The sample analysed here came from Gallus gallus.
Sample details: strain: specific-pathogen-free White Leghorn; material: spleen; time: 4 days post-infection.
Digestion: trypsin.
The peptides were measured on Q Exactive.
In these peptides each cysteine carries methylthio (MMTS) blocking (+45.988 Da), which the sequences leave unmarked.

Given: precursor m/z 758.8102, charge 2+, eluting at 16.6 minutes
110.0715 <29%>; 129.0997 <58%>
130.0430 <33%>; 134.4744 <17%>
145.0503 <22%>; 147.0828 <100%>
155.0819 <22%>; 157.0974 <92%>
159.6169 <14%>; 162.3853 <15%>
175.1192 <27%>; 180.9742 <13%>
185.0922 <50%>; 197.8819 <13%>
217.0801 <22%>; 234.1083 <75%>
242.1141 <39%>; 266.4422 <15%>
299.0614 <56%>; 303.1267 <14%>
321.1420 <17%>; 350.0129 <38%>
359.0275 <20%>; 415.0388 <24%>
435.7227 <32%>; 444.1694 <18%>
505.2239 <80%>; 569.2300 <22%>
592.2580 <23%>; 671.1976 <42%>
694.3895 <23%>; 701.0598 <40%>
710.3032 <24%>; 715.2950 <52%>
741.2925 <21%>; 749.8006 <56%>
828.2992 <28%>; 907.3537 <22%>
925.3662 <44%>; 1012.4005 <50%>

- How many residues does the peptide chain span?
  A total of 15 residues.

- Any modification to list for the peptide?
  None.

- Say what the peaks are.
  234.11 y2
321.14 y3
505.22 y5
592.26 y6
715.30 y14^2
185.09 b2
242.11 b3
444.17 b5
925.37 b9
1012.40 b10
217.08 y2-17
303.13 y3-18
907.35 b9-18
157.10 a2
749.80 p-18^2
155.08 int(PG)
110.07 immonium H

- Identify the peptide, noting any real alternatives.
  SPGSDSEQHSPSSSQ
Confidence: 0.99
Also possible: none close

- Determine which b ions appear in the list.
  b2, b3, b5, b9 and b10.

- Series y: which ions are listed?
  y2, y3, y5, y6 and y14.

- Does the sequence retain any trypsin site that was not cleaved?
  There are none.

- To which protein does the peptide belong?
  Eukaryotic translation initiation factor 4B (EIF4B, A0A8V0ZQ22), residues 537 to 551.